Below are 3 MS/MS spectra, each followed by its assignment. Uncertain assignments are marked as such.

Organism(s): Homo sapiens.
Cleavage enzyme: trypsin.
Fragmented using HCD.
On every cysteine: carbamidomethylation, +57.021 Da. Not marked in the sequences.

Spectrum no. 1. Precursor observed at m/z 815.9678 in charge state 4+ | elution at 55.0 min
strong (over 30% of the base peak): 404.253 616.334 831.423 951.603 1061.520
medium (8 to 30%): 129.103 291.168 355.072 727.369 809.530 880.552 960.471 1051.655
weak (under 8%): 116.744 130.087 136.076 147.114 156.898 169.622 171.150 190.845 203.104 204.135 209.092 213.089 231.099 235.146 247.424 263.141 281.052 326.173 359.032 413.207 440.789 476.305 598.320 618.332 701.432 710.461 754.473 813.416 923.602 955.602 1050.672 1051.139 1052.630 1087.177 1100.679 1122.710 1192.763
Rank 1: VVLRVLEAAVAAKKRFSVYVTESQPDLSGK (prob. 0.90)
Mass error: +3.9 ppm | Bonds covered: 14 of 29 | Source protein: Translation initiation factor eIF2B subunit alpha (EIF2B1, Q14232)
What each peak is:
y1: 147.114
y2: 204.135
y3: 291.168
y4: 404.253
y6: 616.334
y8: 831.423
y9: 960.471
y10: 1061.520
b7: 809.530
b8^2: 440.789
b9: 951.603
b9^2: 476.305
b10: 1050.672
b12: 1192.763
b19^2: 1051.139
b20^2: 1100.679
y1-H2O: 129.103
y1-NH3: 130.087
y6-H2O: 598.320
y7-NH3: 727.369
y8-H2O: 813.416
a2: 171.150
a9: 923.602
internal-TE-CO: 203.104
internal-PD: 213.089
internal-TE: 231.099
internal-VY-CO: 235.146
internal-VY: 263.141
internal-PDL: 326.173
internal-PDLS: 413.207
immonium Y: 136.076

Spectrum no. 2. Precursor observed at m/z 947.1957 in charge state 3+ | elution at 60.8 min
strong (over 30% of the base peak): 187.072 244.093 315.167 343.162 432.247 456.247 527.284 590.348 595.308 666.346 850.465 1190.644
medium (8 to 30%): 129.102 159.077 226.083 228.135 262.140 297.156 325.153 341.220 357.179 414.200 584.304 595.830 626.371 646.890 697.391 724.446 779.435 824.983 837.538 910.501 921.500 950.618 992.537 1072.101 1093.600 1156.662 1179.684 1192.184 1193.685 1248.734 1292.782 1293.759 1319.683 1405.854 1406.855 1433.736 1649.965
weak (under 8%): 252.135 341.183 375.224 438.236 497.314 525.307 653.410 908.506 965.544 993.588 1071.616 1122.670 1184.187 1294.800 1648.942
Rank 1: DAGVIAGLNVLRIINEPTAAAIAYGLDK selected as M+1 (prob. 0.90)
Bonds covered: 24 of 27 | Source protein: Heat shock 70 kDa protein 1-like (HSPA1L, P34931)
What each peak is:
y2: 262.140
y3: 375.224
y4: 432.247
y5: 595.308
y6: 666.346
y7: 779.435
y8: 850.465
y9: 921.500
y10: 992.537
y11: 1093.600
y12: 1190.644
y12^2: 595.830
y13: 1319.683
y14: 1433.736
y17^2: 908.506
y20^2: 1071.616
y22^2: 1156.662
y23^2: 1192.184
y24^2: 1248.734
b2: 187.072
b3: 244.093
b4: 343.162
b5: 456.247
b6: 527.284
b7: 584.304
b8: 697.391
b10: 910.501
b12: 1179.684
b12^2: 590.348
b13: 1292.782
b13^2: 646.890
b14: 1405.854
b16: 1648.942
b16^2: 824.983
y1-H2O: 129.102
b3-H2O: 226.083
b4-H2O: 325.153
b5-H2O: 438.236
a2: 159.077
a4: 315.167
internal-LN: 228.135
internal-PTAA: 341.183
internal-IIN: 341.220
internal-INE: 357.179
internal-PTAAAI: 525.307
b14 M+1: 1406.855

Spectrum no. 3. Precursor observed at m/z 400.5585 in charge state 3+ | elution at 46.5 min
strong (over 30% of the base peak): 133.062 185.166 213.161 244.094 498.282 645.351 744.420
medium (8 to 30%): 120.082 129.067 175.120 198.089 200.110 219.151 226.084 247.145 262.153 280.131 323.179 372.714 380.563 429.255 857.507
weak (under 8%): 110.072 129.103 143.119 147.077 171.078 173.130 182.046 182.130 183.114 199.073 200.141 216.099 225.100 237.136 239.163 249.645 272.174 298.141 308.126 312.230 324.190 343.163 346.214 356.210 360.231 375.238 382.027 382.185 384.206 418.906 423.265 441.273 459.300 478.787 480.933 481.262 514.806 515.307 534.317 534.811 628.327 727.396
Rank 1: N(deam)QVLVFVHSR (prob. 0.75); alternatively NQ(deam)VLVFVHSR (prob. 0.25)
Source protein: U5 small nuclear ribonucleoprotein 200 kDa helicase (SNRNP200, O75643)
What each peak is for the first candidate:
y1: 175.120
y2: 262.153
y3^2: 200.110
y4: 498.282
y4^2: 249.645
y5: 645.351
y5^2: 323.179
y6: 744.420
y6^2: 372.714
y7: 857.507
y7^2: 429.255
y8^2: 478.787
b2: 244.094
b3: 343.163
y3-NH3: 382.185
y5-NH3: 628.327
y6-NH3: 727.396
b2-H2O: 226.084
a2: 216.099
internal-VL-CO: 185.166
internal-VL: 213.161
internal-VF-CO: 219.151
internal-HS: 225.100
internal-VH: 237.136
internal-VF: 247.145
internal-VLV: 312.230
internal-VFV: 346.214
internal-LVF: 360.231
internal-FVH: 384.206
internal-VLVF: 459.300
immonium H: 110.072
immonium F: 120.082